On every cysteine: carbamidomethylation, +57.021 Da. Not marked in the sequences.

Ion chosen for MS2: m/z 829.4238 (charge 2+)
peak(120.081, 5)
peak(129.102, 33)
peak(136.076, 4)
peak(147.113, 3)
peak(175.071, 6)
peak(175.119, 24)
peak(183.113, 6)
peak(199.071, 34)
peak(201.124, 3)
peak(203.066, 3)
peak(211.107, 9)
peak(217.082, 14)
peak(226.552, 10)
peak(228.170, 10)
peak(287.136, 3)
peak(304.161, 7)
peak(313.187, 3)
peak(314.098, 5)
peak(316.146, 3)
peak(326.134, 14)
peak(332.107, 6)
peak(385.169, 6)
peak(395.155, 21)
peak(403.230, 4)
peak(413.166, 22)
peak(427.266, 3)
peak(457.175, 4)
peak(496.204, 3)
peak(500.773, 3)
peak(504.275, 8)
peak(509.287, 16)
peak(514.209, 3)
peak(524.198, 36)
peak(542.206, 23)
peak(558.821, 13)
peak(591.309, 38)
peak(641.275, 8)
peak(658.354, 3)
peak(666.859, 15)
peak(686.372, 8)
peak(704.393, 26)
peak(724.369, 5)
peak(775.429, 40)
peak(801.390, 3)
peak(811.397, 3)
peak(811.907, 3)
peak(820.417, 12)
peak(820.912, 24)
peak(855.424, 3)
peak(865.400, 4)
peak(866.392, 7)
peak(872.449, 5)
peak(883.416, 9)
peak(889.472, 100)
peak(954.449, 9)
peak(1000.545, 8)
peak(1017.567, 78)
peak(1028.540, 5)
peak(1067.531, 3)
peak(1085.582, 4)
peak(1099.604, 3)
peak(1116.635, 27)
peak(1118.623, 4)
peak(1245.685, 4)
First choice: (-17.03)-QVDSEVKNAISTVER 99%
Mods: cyclisation to pyroglutamate on the N-terminus
Chemical formula: C69H116N20O27
Precursor mass error: +0.7 ppm
Explained intensity: 88%
Bonds covered: 13 of 14
Organism: Fervidobacterium pennivorans
Order not fixed by the main ion series: Q1-V2
Fragment ions:
175.119	y1 +R
304.161	y2 +E
403.230	y3 +V
504.275	y4 +T
591.309	y5 +S
704.393	y6 +I
775.429	y7 +A
889.472	y8 +N
1017.567	y9 +K
509.287	y9(2+)
1116.635	y10 +V
558.821	y10(2+)
1245.685	y11 +E
666.859	y12(2+) +S
724.369	y13(2+) +D
211.107	b2 +(-17.03)-QV
326.134	b3 +D
413.166	b4 +S
542.206	b5 +E
641.275	b6 +V
883.416	b8 +KN
954.449	b9 +A
1067.531	b10 +I
287.136	y2-NH3
872.449	y8-NH3
1000.545	y9-NH3
500.773	y9-NH3(2+)
1099.604	y10-NH3
395.155	b4-H2O
524.198	b5-H2O
865.400	b8-H2O
866.392	b8-NH3
183.113	a2
385.169	a4
855.424	a8
820.417	prec-H2O(2+)
820.912	prec-NH3(2+)
175.071	DS-CO internal
199.071	SE-H2O internal
201.124	IS internal
203.066	DS internal
217.082	SE internal
228.170	VK internal
314.098	DSE-H2O internal
332.107	DSE internal
427.266	KNAI internal

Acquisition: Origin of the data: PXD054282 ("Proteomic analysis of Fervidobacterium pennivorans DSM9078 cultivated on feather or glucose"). The sample material stems from Fervidobacterium pennivorans DSM 9078. Sample details: strain: DSM 9078; genome: CP003260. The digestion used trypsin. Source instrument: Orbitrap Exploris 480.